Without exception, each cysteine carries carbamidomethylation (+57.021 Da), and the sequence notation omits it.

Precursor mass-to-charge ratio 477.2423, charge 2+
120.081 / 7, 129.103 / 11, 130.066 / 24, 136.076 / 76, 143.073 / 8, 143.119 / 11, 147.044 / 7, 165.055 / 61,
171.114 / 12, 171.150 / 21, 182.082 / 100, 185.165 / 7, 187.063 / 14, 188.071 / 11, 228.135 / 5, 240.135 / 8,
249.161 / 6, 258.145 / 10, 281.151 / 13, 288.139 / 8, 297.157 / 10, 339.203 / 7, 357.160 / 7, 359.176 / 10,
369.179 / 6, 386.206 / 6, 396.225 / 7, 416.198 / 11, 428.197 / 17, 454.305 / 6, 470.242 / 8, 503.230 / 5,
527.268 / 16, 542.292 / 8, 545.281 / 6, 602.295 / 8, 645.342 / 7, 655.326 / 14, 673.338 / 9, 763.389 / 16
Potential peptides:
1. MGVQSVAVY: 0.99
Chemical formula: C42H68N10O13S; Theoretical neutral mass: 952.4688 Da; Mass error: +1.3 ppm; Intensity explained: 50%; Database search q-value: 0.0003; Species: Mus musculus; Observed mass: 952.470 Da; Order taken from the database: M1-V3
Matched peaks:
120.081 / 7 <unassigned>, 129.103 / 11 <unassigned>, 130.066 / 24 <unassigned>, 136.076 / 76 <Imm-Y>, 143.073 / 8 <unassigned>, 143.119 / 11 <int(VA-CO)>, 147.044 / 7 <unassigned>, 165.055 / 61 <unassigned>,
171.114 / 12 <int(VA)>, 171.150 / 21 <unassigned>, 182.082 / 100 <y1>, 185.165 / 7 <unassigned>, 187.063 / 14 <unassigned>, 188.071 / 11 <unassigned>, 228.135 / 5 <int(VQ)>, 240.135 / 8 <int(SVA-H2O)>,
249.161 / 6 <unassigned>, 258.145 / 10 <int(SVA)>, 281.151 / 13 <y2>, 288.139 / 8 <b3>, 297.157 / 10 <unassigned>, 339.203 / 7 <unassigned>, 357.160 / 7 <unassigned>, 359.176 / 10 <unassigned>,
369.179 / 6 <unassigned>, 386.206 / 6 <int(QSVA)>, 396.225 / 7 <unassigned>, 416.198 / 11 <b4>, 428.197 / 17 <unassigned>, 454.305 / 6 <unassigned>, 470.242 / 8 <unassigned>, 503.230 / 5 <b5>,
527.268 / 16 <unassigned>, 542.292 / 8 <unassigned>, 545.281 / 6 <unassigned>, 602.295 / 8 <b6>, 645.342 / 7 <a7>, 655.326 / 14 <b7-H2O>, 673.338 / 9 <b7>, 763.389 / 16 <unassigned>

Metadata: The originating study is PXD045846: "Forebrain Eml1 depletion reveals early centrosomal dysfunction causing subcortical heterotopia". Sample from Mus musculus. Recorded for this sample: strain: Neuro2A; material: cells; genotype: BioID-EML1 T243A mutant; treatment: biotin; dose: 0.05 mM; extract: streptavidin pull-down of biotinylated proteins. The sample was digested using trypsin. MS instrument: Q Exactive | fragmentation: HCD.